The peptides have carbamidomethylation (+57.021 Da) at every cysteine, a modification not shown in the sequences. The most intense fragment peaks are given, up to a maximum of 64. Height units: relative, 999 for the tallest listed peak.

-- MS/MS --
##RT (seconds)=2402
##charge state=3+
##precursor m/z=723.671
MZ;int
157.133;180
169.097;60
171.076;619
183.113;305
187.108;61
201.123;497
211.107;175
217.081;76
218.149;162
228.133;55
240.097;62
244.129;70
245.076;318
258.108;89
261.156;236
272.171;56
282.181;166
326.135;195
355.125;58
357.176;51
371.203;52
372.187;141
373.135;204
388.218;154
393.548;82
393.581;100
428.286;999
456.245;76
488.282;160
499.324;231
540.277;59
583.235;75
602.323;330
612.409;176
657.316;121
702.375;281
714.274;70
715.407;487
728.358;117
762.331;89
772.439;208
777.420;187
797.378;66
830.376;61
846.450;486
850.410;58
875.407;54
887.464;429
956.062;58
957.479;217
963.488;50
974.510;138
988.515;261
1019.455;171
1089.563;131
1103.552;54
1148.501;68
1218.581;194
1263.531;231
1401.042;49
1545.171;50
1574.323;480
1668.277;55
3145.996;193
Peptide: GRM(+15.99)SM(+15.99)KEVDEQMLNVQNK (0.90)
Matched intensity: 25%
Bonds covered: 8 of 17
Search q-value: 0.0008
Order not fixed by the main ion series: G1-V8, V15-Q16, N17-K18
Annotated peaks: {"261.156": "y2", "488.282": "y4", "602.323": "y5", "715.407": "y6", "846.450": "y7", "974.510": "y8", "1103.552": "y9", "1218.581": "y10", "244.129": "y2-NH3", "371.203": "y3-H2O", "372.187": "y3-NH3", "957.479": "y8-NH3", "355.125": "int DEQ-H2O", "373.135": "int DEQ"}

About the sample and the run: Sample: Schistosoma mansoni. Sample details: material: esophageal fragment of adult worm; time: adult, 45 days after mouse infection. The enzyme used for digestion was trypsin. The measurements were made on Q Exactive HF.